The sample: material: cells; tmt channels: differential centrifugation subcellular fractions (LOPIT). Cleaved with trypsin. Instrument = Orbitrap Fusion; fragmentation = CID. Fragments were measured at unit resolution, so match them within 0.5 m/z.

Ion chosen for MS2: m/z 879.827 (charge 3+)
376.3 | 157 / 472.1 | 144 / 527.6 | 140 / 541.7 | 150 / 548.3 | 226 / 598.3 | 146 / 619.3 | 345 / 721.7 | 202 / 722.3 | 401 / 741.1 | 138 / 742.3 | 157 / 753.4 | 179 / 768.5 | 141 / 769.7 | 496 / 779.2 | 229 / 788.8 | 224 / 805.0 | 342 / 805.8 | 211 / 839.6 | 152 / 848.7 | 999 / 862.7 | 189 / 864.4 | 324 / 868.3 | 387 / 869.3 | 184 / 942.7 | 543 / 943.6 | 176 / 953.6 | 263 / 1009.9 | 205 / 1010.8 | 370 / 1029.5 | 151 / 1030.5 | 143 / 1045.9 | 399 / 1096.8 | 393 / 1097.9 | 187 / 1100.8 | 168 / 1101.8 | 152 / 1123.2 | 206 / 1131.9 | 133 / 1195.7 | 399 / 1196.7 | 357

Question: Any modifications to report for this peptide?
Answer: Yes, the peptide is modified: a TMT 6/10/11-plex tag on the N-terminus and a TMT 6/10/11-plex tag on K20.

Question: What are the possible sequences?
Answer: [+229.1629]-LHDFPGWLPNMASPLLATAK[+229.1629]
Confidence in the match: 0.99
Next best: none

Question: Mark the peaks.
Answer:
376.3,y(1) +K[+229.1629]
548.3,y(3) +TA
619.3,y(4) +A
942.7,y(7) +PLL
472.1,y(7)(2+)
1029.5,y(8) +S
1100.8,y(9) +A
722.3,y(12)(2+) +PNM
742.3,b(4)
541.7,b(7)(2+) +PGW
1195.7,b(8) +L
598.3,b(8)(2+)
769.7,b(11)(2+) +PNM
805.0,b(12)(2+) +A
848.7,b(13)(2+) +S
953.6,b(15)(2+) +PL
1009.9,b(16)(2+) +L
1045.9,b(17)(2+) +A
1131.9,b(19)(2+) +TA
839.6,b(5) or b(13)-H2O(2+)
943.6,y(7) M+1
1196.7,b(8) M+1

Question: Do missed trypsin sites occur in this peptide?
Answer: None.